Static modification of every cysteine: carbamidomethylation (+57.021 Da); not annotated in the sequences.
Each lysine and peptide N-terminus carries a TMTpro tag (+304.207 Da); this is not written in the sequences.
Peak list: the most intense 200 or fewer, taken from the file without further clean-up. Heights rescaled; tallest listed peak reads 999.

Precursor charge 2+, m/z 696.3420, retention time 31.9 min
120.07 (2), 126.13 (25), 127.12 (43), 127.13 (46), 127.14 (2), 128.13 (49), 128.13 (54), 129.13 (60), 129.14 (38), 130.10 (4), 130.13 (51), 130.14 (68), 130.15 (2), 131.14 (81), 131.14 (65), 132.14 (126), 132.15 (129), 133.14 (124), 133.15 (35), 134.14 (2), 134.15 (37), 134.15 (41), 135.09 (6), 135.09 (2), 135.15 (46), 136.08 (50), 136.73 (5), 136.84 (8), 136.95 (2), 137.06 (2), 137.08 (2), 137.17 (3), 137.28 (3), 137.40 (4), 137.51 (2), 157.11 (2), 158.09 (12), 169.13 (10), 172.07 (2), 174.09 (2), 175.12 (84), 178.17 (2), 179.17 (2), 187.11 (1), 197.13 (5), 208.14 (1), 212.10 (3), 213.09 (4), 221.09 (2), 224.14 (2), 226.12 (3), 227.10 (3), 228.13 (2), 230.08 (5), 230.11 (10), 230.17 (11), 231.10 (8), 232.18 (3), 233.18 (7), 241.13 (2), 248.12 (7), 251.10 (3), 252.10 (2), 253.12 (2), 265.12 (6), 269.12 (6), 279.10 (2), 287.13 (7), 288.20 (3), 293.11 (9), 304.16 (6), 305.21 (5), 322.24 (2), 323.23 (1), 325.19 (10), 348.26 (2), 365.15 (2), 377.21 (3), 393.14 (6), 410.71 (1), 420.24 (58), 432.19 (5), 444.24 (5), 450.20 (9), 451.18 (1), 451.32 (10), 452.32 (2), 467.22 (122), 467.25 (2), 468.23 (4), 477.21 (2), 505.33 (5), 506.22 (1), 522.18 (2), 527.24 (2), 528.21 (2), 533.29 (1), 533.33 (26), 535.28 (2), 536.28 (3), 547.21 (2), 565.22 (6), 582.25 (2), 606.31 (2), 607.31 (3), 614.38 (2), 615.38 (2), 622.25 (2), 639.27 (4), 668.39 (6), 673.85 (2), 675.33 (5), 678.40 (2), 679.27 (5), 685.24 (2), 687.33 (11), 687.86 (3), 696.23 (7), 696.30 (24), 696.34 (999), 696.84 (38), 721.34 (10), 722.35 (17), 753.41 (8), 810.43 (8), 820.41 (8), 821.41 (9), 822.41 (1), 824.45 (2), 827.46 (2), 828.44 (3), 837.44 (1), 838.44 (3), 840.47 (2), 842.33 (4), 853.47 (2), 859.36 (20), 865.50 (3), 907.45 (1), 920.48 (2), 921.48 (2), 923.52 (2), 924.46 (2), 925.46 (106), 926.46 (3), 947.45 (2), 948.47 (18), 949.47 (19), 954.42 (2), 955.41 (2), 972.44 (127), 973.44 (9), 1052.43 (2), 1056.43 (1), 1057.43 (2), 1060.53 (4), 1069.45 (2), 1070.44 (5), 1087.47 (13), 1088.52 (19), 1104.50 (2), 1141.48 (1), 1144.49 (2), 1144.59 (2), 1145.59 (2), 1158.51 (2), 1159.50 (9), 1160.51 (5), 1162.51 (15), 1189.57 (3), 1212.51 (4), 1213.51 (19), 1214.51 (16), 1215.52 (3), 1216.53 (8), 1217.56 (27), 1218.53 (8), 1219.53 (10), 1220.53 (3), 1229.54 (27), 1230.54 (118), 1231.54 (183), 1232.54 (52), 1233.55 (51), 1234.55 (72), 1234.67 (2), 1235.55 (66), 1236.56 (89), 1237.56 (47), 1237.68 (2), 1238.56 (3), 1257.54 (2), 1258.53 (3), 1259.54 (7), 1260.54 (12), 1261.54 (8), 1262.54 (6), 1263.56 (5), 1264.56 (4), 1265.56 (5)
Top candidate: DIYGGDYER (firm)
Precursor mass error: +0.4 ppm | Cleavages seen: 7 of 8 | Observed mass: 1390.669 Da | Residues the ladder does not order: Y3-G4
Marked peaks:
* 126.13 = tag reporter
* 127.12 = tag reporter
* 127.13 = tag reporter
* 127.14 = tag reporter
* 128.13 = tag reporter
* 128.13 = tag reporter
* 129.13 = tag reporter
* 129.14 = tag reporter
* 130.13 = tag reporter
* 130.14 = tag reporter
* 130.15 = tag reporter
* 131.14 = tag reporter
* 131.14 = tag reporter
* 132.14 = tag reporter
* 132.15 = tag reporter
* 133.14 = tag reporter
* 133.15 = tag reporter
* 134.14 = tag reporter
* 134.15 = tag reporter
* 134.15 = tag reporter
* 135.15 = tag reporter
* 136.08 = imm(Y)
* 157.11 = y1-H2O
* 158.09 = y1-NH3
* 175.12 = y1
* 221.09 = int YG
* 230.08 = int GGD
* 251.10 = int DY-CO
* 265.12 = int YE-CO
* 279.10 = int DY
* 287.13 = y2-NH3
* 293.11 = int YE
* 304.16 = y2
* 305.21 = cleaved tag
* 393.14 = int YGGD
* 420.24 = b1
* 450.20 = y3-NH3
* 467.22 = y3
* 468.23 = y3 13C
* 505.33 = a2
* 533.33 = b2
* 565.22 = y4-NH3
* 582.25 = y4
* 622.25 = y5-NH3
* 639.27 = y5
* 668.39 = a3
* 679.27 = y6-NH3
* 687.33 = p-H2O++
* 696.34 = p++
* 696.84 = p++ 13C
* 753.41 = b4
* 810.43 = b5
* 842.33 = y7-NH3
* 859.36 = y7
* 907.45 = b6-H2O
* 925.46 = b6
* 926.46 = b6 13C
* 955.41 = y8-NH3
* 972.44 = y8
* 973.44 = y8 13C
* 1060.53 = a7
* 1088.52 = b7
* 1189.57 = a8
* 1217.56 = b8

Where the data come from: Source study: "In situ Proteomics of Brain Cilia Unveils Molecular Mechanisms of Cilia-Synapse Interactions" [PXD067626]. Sample organism: Mus musculus. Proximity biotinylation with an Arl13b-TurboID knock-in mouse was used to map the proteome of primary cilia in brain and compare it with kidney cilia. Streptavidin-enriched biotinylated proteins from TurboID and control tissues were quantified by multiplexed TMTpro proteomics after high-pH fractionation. Experimental condition: extract: streptavidin-enriched biotinylated proteins; fraction: fraction 2. Protease for the digest: trypsin. The technique used to fragment the peptides was HCD.